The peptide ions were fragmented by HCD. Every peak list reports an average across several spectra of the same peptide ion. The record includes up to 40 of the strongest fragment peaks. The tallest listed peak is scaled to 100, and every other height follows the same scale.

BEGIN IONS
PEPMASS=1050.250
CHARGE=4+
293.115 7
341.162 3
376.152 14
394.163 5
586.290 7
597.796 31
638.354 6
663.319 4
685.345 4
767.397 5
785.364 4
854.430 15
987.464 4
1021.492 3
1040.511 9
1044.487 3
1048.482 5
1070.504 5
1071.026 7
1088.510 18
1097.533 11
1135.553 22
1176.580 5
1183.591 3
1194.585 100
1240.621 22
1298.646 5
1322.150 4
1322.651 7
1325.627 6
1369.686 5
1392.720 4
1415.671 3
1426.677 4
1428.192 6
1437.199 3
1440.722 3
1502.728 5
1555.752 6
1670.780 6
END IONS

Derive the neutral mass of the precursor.
From (m/z − 1.00728) × 4 we get 4196.971 Da.

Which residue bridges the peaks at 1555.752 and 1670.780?
The residue mass of aspartate (D) is 115.027, which matches the gap of 115.028.

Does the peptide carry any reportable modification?
Negative.

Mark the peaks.
638.354 y6; 767.397 y7; 854.430 y8; 1040.511 y9; 1097.533 y10; 1194.585 y11; 597.796 y11++; 1325.627 y12; 663.319 y12++; 1426.677 y13; 785.364 b7; 987.464 b9; 1088.510 b10; 1298.646 b12; 1369.686 b13; 685.345 b13++; 1440.722 b14; 1555.752 b15; 1670.780 b16; 1021.492 b19++; 1071.026 b20++; 1135.553 b21++; 1240.621 b23++; 1322.150 b24++; 1437.199 b26++; 1502.728 b27++; 1176.580 y11-H2O; 1070.504 b10-H2O; 1428.192 b26-H2O++; 293.115 int. YE; 341.162 int. PGW; 376.152 int. YET-H2O; 394.163 int. YET; 1322.651 b24++ isotope

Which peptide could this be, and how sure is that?
MPDGREVTTTPLAADDWKGVEPIYETMPGWSESTFGVK (confidence 0.99)

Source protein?
Adenylosuccinate synthetase (purA, P0A7D4), residues 350 to 387.

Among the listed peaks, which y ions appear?
y6, y7, y8, y9, y10, y11, y12 and y13.